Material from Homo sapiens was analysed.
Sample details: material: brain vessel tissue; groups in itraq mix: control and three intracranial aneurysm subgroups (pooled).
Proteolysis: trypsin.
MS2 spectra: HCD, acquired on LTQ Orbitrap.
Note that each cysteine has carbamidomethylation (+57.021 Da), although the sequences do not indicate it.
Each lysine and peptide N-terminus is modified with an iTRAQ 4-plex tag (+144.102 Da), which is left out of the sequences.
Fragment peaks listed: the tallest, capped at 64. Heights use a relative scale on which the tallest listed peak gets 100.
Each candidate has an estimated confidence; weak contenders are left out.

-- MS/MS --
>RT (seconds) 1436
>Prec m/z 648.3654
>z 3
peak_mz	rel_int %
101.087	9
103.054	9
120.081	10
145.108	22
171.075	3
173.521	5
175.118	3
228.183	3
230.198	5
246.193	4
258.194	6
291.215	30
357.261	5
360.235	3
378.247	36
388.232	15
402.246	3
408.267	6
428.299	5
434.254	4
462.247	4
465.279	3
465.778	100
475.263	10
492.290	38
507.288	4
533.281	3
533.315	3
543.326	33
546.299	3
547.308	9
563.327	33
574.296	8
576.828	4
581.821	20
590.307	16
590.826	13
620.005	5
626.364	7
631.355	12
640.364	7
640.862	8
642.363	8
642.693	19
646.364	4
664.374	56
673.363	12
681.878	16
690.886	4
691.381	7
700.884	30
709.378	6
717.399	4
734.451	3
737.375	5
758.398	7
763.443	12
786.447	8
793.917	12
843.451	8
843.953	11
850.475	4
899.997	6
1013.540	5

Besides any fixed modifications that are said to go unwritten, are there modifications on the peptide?
The answer is no.

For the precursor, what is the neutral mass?
1942.074 Da; that is (m/z − 1.00728) times 3.

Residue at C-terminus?
It is lysine (K).

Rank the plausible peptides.
1) IVADKDYSVTANSK (confidence 99%)

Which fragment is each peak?
145.108 [intact tag]; 230.198 [a1]; 258.194 [b1]; 291.215 [y1]; 357.261 [b2]; 360.235 [y2-H2O]; 378.247 [y2]; 388.232 [internal DK]; 408.267 [b5 2+]; 428.299 [b3]; 465.778 [b6 2+]; 475.263 [y3-NH3]; 492.290 [y3]; 543.326 [b4]; 546.299 [y4-NH3]; 547.308 [b7 2+]; 563.327 [y4]; 574.296 [internal ADKD]; 581.821 [b8-H2O 2+]; 590.826 [b8 2+]; 631.355 [b9-H2O 2+]; 640.364 [b9 2+]; 640.862 [b9 2+ 13C]; 642.363 [precursor-H2O 3+]; 642.693 [precursor-NH3 3+]; 646.364 [y5-H2O]; 664.374 [y5]; 681.878 [b10-H2O 2+]; 690.886 [b10 2+]; 700.884 [y10 2+]; 717.399 [b11-H2O 2+]; 758.398 [y11 2+]; 763.443 [y6]; 793.917 [y12 2+]; 843.451 [y13 2+]; 843.953 [y13 2+ 13C]; 850.475 [y7]; 1013.540 [y8]

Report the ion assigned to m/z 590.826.
m/z: 590.826 | Ion: b8 2+ | Description: the first 8 residues (IVADKDYS), charge 2+

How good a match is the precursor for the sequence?
Compared with the calculated m/z (648.3652), the error amounts to +0.4 ppm.